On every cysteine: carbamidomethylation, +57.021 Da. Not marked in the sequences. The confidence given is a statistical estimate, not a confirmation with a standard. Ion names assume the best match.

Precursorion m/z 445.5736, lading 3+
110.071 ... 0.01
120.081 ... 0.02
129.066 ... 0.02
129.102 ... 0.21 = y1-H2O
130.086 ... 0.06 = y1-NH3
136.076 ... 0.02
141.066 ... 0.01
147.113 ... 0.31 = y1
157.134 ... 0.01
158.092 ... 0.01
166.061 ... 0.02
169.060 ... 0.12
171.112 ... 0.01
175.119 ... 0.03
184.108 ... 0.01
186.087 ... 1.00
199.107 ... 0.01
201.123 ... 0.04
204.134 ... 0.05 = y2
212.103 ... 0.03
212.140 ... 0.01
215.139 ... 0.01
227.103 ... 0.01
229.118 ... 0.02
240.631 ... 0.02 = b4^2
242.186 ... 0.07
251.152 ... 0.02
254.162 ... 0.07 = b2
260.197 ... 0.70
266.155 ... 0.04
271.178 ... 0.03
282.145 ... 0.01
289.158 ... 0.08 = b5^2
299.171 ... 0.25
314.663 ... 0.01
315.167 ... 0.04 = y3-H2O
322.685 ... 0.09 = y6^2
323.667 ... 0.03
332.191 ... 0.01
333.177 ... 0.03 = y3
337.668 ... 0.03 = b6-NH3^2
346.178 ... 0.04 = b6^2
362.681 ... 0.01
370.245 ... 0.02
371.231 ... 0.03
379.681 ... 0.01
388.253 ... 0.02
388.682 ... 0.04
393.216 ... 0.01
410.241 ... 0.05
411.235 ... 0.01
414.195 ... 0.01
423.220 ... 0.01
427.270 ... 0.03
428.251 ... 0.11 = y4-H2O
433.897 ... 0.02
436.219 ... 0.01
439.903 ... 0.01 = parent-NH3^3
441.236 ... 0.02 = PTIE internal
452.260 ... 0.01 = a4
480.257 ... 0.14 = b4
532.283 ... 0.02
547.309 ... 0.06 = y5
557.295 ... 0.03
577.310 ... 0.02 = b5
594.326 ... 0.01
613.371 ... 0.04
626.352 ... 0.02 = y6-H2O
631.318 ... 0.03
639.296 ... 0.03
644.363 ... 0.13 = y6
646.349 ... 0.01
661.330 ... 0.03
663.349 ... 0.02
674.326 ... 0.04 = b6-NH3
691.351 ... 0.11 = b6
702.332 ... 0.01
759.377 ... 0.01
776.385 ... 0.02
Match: PRPEPNPTIEGK (firm)
Modified residues: none
Precursor error: -0.0 ppm
Cleavages seen: 8 of 11
Precursor neutral mass: 1333.699 Da
Order taken from the database: P1-R2, P3-E4, T8-I9

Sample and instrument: The sample analysed here came from Scophthalmus maximus. Sample conditions: material: liver lipid droplets; time: 48 hours post-injection; treatment: PBS injection (control). Peptides were generated by digestion with trypsin. MS instrument: Q Exactive HF | fragmentation: HCD.